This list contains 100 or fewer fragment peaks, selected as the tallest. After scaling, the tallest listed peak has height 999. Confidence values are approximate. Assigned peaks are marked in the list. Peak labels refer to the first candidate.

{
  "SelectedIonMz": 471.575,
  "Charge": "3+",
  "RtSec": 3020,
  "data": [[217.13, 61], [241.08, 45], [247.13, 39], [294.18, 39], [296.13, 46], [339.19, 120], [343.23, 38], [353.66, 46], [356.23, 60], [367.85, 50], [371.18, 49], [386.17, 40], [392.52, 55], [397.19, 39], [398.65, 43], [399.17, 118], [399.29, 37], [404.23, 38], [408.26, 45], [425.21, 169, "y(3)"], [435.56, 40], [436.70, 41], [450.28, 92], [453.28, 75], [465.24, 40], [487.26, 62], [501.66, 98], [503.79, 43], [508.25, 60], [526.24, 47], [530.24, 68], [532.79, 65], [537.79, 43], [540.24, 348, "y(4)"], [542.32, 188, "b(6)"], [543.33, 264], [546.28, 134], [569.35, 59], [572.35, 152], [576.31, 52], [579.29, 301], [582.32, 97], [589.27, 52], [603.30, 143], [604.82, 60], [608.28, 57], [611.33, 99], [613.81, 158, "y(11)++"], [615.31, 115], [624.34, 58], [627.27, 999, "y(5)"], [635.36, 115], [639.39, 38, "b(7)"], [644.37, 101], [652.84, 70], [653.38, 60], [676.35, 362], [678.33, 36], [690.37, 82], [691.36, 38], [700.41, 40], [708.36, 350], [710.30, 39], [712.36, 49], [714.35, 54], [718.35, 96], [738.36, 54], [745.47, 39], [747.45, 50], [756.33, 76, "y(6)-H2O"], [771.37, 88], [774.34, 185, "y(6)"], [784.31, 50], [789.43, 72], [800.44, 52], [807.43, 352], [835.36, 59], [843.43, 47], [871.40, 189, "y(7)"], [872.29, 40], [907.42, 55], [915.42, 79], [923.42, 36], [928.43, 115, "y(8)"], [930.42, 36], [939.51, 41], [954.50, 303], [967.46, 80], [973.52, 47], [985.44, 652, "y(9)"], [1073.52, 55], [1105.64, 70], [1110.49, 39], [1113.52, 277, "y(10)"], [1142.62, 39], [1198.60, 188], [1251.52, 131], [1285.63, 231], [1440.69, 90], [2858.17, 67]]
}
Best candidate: SVLKGGPFSDSYR, secure, 99%
Molecular formula: C63H97N17O20 | Calculated mass: 1411.7096 Da | Matched intensity: 31% | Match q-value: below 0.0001 | Precursor neutral mass: 1411.703 Da

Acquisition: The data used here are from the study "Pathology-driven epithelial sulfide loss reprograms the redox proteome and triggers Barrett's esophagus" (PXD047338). Sample species: Homo sapiens. Proteolysis: trypsin. Data acquired on timsTOF Pro 2.